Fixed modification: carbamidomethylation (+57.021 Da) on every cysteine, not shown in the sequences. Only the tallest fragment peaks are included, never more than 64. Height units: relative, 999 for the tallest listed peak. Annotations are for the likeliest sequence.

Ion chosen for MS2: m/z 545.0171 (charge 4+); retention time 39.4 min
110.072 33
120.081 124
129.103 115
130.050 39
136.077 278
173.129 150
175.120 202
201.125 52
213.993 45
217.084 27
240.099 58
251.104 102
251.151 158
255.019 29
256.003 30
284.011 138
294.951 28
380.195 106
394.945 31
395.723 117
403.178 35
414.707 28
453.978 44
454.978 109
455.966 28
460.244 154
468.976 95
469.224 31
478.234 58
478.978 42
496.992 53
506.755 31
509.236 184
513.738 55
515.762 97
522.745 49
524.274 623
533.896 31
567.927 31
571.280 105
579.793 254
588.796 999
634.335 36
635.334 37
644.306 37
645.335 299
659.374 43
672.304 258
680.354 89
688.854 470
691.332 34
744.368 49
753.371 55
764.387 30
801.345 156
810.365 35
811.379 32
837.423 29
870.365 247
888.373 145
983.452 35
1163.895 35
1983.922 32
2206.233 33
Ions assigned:
| m/z | ion |
|---|---|
| 175.120 | y1 +R |
| 395.723 | y6++ |
| 460.244 | y7++ +E |
| 524.274 | y8++ +Q |
| 588.796 | y9++ +E |
| 645.335 | y10++ +L |
| 688.854 | y11++ +S |
| 753.371 | y12++ +E |
| 251.151 | b2 +LH |
| 380.195 | b3 +E |
| 509.236 | b4 +E |
| 672.304 | b5 +Y |
| 801.345 | b6 +E |
| 888.373 | b7 +S |
| 659.374 | y5-NH3 |
| 515.762 | y8-NH3++ |
| 579.793 | y9-H2O++ |
| 744.368 | y12-H2O++ |
| 870.365 | b7-H2O |
| 983.452 | b8-H2O |
| 644.306 | a5 |
| 173.129 | SL-CO internal |
| 201.125 | SL internal |
| 217.084 | ES internal |
| 110.072 | Imm-H |
| 136.077 | Imm-Y |
What it could be: {"LHEEYESLEQENTMLRR": "confident, 99%"}
Mods: none; Elemental formula: C91H145N27O33S; Monoisotopic mass: 2176.0219 Da; Share of listed intensity explained: 72%; Cleavages seen: 11 of 16; Protein match: Basic leucine zipper transcriptional factor ATF-like 3 (BATF3, Q9NR55); Species: Homo sapiens

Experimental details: This one is from Homo sapiens. Protein cleavage by trypsin. These are HCD spectra.